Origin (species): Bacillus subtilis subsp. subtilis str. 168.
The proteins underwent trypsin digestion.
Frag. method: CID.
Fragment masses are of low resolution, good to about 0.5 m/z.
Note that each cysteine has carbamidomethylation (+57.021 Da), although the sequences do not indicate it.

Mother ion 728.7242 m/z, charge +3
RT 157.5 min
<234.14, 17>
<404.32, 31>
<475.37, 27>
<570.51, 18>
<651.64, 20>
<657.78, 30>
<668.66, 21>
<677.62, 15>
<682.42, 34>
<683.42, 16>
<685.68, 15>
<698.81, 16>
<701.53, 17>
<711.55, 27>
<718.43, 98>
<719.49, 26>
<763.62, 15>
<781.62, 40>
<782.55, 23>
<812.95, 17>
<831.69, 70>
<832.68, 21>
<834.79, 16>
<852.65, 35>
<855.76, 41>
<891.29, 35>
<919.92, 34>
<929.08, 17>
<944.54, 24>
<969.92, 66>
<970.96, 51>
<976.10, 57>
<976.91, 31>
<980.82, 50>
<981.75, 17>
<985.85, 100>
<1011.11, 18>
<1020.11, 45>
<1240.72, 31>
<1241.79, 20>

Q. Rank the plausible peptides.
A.
  LTPEQIVAGAMELLNEAGISK 99%

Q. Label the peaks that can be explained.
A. y19²⁺ 985.85, y7 718.43, y8 831.69, b19²⁺ 976.10, b10 980.82, b16²⁺ 855.76, b7 781.62, b8 852.65, b17²⁺ 891.29, b18²⁺ 919.92, b6 682.42, y4 404.32, b12 1240.72, y5 475.37, y7 iso1 719.49, y9 944.54, b7 iso1 782.55, y8 iso1 832.68, b13-H2O²⁺ 668.66, b12 iso1 1241.79, b10 iso1 981.75, y7-NH3 701.53, y2 234.14, b6 iso1 683.42, b13²⁺ 677.62, b7-H2O 763.62

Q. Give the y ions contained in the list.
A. y2, y4, y5, y7, y8, y9 and y19.